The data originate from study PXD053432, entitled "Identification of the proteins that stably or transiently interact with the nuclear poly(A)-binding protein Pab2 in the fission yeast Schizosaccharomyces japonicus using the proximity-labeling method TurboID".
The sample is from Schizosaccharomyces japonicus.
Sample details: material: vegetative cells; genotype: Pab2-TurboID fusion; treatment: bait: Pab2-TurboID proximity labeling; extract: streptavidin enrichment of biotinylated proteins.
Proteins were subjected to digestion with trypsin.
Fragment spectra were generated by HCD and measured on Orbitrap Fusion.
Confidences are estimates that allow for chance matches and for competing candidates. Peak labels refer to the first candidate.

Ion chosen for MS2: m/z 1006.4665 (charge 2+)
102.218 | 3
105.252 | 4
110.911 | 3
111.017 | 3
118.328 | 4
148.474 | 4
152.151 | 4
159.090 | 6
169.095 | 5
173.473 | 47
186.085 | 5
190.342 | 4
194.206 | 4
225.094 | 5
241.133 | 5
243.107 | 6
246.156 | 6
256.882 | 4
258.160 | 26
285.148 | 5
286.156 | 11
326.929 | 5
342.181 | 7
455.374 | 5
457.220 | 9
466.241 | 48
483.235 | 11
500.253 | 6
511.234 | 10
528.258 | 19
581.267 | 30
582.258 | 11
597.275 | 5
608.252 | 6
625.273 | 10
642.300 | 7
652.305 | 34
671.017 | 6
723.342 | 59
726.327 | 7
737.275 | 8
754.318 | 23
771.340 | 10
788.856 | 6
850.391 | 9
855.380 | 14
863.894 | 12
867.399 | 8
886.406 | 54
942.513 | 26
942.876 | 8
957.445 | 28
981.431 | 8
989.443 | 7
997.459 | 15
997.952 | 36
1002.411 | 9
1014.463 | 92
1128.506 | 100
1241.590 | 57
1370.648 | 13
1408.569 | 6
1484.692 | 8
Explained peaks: {"y(2)": 246.156, "y(4)": 466.241, "y(5)": 581.267, "y(6)": 652.305, "y(7)": 723.342, "y(8)": 886.406, "y(9)": 957.445, "y(10)": 1014.463, "y(11)": 1128.506, "y(12)": 1241.590, "y(13)": 1370.648, "y(14)": 1484.692, "y(17)^2": 863.894, "b(2)": 286.156, "b(4)": 457.220, "b(5)": 528.258, "b(6)": 642.300, "b(7)": 771.340, "y(17)-NH3^2": 855.380, "b(5)-NH3": 511.234, "b(6)-NH3": 625.273, "b(7)-NH3": 754.318, "b(8)-NH3": 867.399, "a(2)": 258.160, "p-H2O^2": 997.459, "p-NH3^2": 997.952, "Imm-W": 159.090}
Peptide matches:
* WVGNANELNGAYAADGYAR [high, 99%]
Monoisotopic mass: 2010.9184 Da | Precursor error: +0.0 ppm | Explained intensity: 74% | Bond coverage: 14 of 18 | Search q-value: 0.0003 | Measured neutral mass: 2010.918 Da